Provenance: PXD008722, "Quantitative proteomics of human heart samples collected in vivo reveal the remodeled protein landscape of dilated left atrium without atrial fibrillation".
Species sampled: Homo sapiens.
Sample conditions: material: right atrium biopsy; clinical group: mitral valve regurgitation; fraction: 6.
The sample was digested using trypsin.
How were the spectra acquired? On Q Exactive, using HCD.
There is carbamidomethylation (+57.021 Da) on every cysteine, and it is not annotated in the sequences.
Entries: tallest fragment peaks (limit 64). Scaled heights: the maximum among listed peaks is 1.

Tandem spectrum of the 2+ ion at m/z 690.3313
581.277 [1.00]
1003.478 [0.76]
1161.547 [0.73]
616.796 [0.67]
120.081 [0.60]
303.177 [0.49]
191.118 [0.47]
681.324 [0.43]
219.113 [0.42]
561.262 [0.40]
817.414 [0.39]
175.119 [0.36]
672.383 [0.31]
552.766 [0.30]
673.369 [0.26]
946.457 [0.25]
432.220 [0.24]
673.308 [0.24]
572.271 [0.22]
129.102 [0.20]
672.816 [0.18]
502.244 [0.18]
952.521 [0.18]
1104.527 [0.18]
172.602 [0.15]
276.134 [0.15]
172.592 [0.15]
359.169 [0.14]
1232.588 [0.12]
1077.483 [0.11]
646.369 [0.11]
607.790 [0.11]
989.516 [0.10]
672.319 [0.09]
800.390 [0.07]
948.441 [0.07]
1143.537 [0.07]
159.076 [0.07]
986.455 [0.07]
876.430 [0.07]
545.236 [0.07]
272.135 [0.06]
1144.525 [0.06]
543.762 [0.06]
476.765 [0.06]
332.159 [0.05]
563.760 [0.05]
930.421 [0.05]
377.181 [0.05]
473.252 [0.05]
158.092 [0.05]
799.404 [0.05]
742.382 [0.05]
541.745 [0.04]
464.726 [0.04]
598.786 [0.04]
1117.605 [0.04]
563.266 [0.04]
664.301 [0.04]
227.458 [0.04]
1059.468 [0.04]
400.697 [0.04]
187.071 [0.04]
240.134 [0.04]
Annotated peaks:
175.119 y1
303.177 y2
432.220 y3
561.262 y4
817.414 y6
946.457 y7
1003.478 y8
502.244 y8++
1104.527 y9
552.766 y9++
1161.547 y10
581.277 y10++
1232.588 y11
616.796 y11++
219.113 b2
276.134 b3
377.181 b4
948.441 b9
1077.483 b10
158.092 y1-NH3
799.404 y6-H2O
800.390 y6-NH3
400.697 y6-NH3++
464.726 y7-H2O++
986.455 y8-NH3
543.762 y9-H2O++
1143.537 y10-H2O
1144.525 y10-NH3
572.271 y10-H2O++
607.790 y11-H2O++
359.169 b4-H2O
545.236 b6-H2O
1059.468 b10-H2O
191.118 a2
681.324 precursor-H2O++
159.076 internal GT
187.071 internal GE
120.081 F immonium
Shortlist: {"FAGTGEQKEEQR": "99%"}
Elemental formula: C57H90N18O22 | Calculated monoisotopic mass: 1378.6477 Da | Matched intensity: 78% | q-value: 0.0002 | Source protein: Deoxyribonuclease TATDN3 (TATDN3, Q17R31) | Location: 116-127 | Species: Homo sapiens